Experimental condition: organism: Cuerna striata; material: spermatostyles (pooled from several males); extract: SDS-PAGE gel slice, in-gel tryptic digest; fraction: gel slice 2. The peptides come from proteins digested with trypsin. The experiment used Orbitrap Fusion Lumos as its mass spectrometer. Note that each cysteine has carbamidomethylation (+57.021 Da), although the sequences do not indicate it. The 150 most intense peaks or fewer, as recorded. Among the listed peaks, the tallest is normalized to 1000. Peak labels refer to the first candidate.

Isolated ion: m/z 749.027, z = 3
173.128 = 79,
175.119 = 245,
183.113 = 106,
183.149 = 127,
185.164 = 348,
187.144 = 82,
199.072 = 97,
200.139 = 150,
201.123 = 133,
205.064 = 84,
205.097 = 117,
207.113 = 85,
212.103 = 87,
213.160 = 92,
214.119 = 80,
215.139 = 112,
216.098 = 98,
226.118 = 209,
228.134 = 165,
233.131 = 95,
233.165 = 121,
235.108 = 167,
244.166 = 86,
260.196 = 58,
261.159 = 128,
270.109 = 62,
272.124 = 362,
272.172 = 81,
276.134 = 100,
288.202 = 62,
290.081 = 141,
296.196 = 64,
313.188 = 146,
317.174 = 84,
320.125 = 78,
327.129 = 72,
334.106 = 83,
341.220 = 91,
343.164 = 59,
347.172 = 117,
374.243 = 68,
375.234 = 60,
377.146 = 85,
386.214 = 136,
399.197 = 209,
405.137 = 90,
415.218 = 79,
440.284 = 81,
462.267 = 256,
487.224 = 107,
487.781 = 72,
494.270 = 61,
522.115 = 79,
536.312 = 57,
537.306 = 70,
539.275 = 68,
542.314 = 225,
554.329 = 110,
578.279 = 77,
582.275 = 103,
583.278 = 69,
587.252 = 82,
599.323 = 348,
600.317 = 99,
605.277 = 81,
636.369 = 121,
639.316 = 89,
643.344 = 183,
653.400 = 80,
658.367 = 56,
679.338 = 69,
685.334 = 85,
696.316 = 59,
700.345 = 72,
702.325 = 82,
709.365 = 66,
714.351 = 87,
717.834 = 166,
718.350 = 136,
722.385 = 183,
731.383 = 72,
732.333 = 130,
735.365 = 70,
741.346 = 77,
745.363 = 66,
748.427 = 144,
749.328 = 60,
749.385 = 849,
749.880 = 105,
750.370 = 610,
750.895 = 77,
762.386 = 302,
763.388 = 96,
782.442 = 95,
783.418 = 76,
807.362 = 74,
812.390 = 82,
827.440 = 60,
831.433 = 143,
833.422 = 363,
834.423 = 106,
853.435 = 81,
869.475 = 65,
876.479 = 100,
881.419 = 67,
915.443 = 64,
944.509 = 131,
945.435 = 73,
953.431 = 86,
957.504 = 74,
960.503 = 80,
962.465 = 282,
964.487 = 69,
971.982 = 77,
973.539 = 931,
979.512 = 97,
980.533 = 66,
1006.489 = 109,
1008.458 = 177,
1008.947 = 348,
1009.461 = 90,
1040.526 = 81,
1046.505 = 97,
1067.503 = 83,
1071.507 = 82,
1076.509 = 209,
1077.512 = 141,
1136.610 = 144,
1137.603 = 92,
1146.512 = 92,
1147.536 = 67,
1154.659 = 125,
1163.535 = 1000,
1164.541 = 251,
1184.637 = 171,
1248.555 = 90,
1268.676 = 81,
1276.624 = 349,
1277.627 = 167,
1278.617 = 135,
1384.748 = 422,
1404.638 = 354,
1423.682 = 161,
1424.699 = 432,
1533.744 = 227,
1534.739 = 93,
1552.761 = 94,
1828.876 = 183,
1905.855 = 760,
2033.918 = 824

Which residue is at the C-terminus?
Arginine [R].

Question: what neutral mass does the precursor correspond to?
2244.059 Da, calculated as (m/z − 1.00728) × 3.

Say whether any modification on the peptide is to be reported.
No, there is none to report.

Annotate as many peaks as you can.
175.12 is y1 +R | 288.20 is y2 +L | 375.23 is y3 +S | 462.27 is y4 +S | 599.32 is y5 +H | 762.39 is y6 +Y | 833.42 is y7 +A | 962.47 is y8 +E | 1076.51 is y9 +N | 1163.54 is y10 +S | 582.28 is y10++ | 1276.62 is y11 +L | 1423.68 is y12 +F | 272.12 is b3 +VGD | 745.36 is y6-NH3 | 945.44 is y8-NH3 | 1146.51 is y10-NH3 | 1533.74 is y13-H2O | 276.13 is GFA internal | 320.13 is GDF internal | 347.17 is FAQ internal | 377.15 is GDFG internal | 763.39 is y6 isotope | 834.42 is y7 isotope | 1077.51 is y9 isotope | 1164.54 is y10 isotope | 1277.63 is y11 isotope | 1534.74 is y13-H2O isotope

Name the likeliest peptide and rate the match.
VGDFGFAQFLSNEAYHSSLR 0.99

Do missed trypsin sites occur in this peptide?
The peptide contains none.

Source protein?
Serine/threonine-protein kinase ULK3 (g.13142, A0A1B6G9K0, Cuerna arida), residues 165 to 184.

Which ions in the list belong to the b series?
b3.

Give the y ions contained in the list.
y1, y2, y3, y4, y5, y6, y7, y8, y9, y10, y11 and y12.